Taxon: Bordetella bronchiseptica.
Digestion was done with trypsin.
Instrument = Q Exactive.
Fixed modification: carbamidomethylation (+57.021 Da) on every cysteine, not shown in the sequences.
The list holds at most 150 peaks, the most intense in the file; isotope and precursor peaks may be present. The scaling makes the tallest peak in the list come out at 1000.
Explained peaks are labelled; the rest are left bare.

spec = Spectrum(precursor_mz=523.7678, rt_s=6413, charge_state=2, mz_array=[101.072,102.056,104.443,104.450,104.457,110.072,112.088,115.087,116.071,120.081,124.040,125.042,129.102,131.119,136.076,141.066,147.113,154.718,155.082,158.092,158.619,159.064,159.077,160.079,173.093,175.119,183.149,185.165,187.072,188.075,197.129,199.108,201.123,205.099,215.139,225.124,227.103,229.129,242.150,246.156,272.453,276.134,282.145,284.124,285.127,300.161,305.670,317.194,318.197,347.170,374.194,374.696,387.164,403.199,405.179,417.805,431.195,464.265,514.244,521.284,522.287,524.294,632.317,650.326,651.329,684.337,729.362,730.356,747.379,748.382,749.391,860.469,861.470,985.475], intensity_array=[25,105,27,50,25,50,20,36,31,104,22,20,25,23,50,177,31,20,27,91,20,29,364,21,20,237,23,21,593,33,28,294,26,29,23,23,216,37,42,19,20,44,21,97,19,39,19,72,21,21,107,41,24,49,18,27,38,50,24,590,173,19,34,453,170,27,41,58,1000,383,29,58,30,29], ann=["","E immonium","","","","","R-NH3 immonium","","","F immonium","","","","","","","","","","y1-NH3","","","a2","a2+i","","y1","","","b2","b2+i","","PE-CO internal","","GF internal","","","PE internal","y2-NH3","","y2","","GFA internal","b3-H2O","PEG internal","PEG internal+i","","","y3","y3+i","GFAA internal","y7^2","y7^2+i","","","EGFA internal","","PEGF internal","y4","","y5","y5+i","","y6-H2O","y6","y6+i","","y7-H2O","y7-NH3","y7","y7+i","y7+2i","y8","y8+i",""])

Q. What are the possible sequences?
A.
1. GELPEGFAAR, 0.99

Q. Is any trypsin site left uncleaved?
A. Zero.

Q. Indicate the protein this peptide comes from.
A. Transketolase (tktA, A0A0H3LSS7), residues 335 to 344.

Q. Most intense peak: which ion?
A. m/z 747.379 is assigned as y7, that is, the last 7 residues (PEGFAAR), charge 1+.